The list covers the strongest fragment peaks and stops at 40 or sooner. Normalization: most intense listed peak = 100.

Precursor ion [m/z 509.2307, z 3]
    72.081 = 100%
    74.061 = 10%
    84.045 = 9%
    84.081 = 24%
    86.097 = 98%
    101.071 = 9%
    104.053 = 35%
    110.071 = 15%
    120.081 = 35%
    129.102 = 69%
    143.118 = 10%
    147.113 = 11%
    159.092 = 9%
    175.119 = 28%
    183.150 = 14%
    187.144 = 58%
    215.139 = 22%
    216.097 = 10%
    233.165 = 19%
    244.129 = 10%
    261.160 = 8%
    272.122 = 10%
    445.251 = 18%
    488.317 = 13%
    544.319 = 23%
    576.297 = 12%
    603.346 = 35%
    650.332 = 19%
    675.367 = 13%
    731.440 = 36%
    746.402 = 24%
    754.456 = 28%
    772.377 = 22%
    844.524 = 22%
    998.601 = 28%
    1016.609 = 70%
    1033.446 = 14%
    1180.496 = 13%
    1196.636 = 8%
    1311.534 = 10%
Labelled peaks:
  175.119 y1 +R
  1033.446 y9
  1180.496 y10 +F
  1311.534 y11 +M
  215.139 b2 +TI
  74.061 a1
  187.144 a2
  84.045 imm(E-H2O)
  84.081 imm(K-NH3)
  86.097 imm(L/I)
  104.053 imm(M)
  120.081 imm(F)
Peptide: TIMFGPDKC[Carbamidomethyl]GEDR
Est. probability: 0.50
Other contenders: -
Observed mass: 1524.670 Da

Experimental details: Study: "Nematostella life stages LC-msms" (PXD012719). This sample is of Nematostella vectensis origin. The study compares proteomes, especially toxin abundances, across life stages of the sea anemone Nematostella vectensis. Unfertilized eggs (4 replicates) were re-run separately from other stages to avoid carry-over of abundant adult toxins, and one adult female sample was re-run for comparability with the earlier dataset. Proteins were subjected to digestion with trypsin. Instrument for these spectra: Q Exactive. Peaks come from MaxQuant's processed lists, in which most multiply charged fragments are given as 1+.